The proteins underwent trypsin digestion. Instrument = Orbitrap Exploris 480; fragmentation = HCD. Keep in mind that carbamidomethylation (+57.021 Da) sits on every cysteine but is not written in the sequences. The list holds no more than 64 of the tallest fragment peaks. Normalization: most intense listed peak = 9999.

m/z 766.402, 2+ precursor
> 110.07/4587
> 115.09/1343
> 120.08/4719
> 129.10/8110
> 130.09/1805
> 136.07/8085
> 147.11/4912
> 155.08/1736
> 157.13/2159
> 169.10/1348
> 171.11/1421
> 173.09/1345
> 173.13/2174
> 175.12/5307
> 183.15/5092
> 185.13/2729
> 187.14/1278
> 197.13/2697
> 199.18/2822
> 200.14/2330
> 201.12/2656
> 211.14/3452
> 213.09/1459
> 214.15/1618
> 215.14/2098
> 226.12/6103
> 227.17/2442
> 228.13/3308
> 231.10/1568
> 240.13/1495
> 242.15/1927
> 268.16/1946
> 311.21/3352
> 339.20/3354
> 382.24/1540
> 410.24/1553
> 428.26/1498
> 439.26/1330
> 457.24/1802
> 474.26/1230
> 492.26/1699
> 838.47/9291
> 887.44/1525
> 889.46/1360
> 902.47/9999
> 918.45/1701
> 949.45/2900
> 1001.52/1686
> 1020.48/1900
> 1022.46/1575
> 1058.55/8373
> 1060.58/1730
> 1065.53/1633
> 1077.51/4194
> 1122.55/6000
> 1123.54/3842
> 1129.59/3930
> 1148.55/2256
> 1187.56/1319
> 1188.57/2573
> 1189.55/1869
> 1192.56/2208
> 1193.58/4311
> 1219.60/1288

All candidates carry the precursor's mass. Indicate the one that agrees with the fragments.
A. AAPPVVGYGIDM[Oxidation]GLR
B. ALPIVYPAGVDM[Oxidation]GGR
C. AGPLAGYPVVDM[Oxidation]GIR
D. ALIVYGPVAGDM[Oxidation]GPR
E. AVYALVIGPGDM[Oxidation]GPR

Candidate C.

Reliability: 99%
Marked peaks:
  136.07 imm(Y)
  175.12 y1
  226.12 b3
  242.15 LAG internal
  268.16 GPL internal
  311.21 a4
  339.20 b4
  382.24 a5
  410.24 b5
  428.26 y4-CH4SO
  492.26 y4
  838.47 y8-CH4SO
  902.47 y8
  1058.55 y10-CH4SO
  1065.53 y9
  1122.55 y10
  1129.59 y11-CH4SO
  1187.56 b12
  1193.58 y11